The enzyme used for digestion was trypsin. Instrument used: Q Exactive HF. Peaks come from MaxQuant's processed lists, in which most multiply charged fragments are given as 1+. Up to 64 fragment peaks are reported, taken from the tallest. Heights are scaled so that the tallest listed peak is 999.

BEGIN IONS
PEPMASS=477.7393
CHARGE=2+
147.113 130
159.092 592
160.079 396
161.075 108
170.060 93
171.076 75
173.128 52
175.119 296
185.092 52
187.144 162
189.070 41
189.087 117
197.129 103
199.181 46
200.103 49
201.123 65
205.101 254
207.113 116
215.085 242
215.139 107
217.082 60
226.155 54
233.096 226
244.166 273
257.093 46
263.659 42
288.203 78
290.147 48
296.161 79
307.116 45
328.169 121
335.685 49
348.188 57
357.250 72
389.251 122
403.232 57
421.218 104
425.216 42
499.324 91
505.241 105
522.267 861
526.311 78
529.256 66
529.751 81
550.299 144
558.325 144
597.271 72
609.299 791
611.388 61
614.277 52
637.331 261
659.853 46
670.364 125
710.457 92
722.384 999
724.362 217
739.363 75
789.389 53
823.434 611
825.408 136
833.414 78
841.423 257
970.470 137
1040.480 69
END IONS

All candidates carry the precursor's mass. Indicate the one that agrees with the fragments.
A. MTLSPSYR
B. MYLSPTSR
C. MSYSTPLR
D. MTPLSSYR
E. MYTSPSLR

(A)

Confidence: 99%
Interpreted peaks:
175.119 y1
425.216 y3
522.267 y4
609.299 y5
722.384 y6
823.434 y7
233.096 b2
505.241 y4-NH3
215.085 b2-H2O
328.169 b3-H2O
205.101 a2
173.128 internal-LS-CO
185.092 internal-SP
187.144 internal-TL-CO
197.129 internal-TL-H2O
201.123 internal-LS
215.139 internal-TL